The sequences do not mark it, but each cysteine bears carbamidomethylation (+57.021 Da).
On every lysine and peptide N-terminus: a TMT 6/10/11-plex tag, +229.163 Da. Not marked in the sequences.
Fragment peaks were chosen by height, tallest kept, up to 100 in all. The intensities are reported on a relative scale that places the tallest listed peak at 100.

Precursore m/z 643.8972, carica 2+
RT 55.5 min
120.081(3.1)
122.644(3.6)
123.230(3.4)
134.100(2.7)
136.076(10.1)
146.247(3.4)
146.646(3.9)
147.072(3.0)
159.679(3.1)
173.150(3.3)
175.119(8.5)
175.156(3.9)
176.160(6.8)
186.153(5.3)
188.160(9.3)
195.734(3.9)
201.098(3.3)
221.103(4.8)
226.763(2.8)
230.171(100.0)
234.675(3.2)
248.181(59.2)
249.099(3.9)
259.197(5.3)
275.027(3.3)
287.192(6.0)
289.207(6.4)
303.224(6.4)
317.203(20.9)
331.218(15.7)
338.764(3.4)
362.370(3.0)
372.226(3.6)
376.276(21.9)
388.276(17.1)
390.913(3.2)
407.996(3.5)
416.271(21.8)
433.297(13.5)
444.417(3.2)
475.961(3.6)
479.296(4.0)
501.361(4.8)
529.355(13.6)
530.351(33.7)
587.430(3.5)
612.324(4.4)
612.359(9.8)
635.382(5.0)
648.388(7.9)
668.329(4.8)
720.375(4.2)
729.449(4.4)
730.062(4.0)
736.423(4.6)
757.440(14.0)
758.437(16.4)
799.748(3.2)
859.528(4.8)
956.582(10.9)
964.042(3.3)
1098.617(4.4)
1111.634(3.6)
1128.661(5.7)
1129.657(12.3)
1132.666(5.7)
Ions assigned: y(1) +K at 376.276, y(2) +G at 433.297, y(3) +P at 530.351, y(5) +NN at 758.437, b(1) +S at 317.203, b(2) +V at 416.271, b(3) +L at 529.355, b(5) +NN at 757.440, a(1) at 289.207, a(2) at 388.276, a(3) at 501.361, a(5) at 729.449, p-NH3^2 at 635.382, intact tag at 230.171
Ranking: {"SVLNNPGK": "99%"}
Mods: only the fixed ones; Monoisotopic mass: 1285.7760 Da; Precursor mass error: +3.0 ppm; Matched intensity: 48%; Source protein: Voltage-dependent L-type calcium channel subunit beta-3 (Cacnb3, P54285); Location: 227-234; Order taken from the database: none

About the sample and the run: The sample material stems from Mus musculus. The sample: material: spinal cord, Triton X-100 insoluble fraction; extract: 0.5% Triton X-100 insoluble fraction. Proteins were cut into peptides with trypsin. Spectrometer: Orbitrap Fusion Lumos.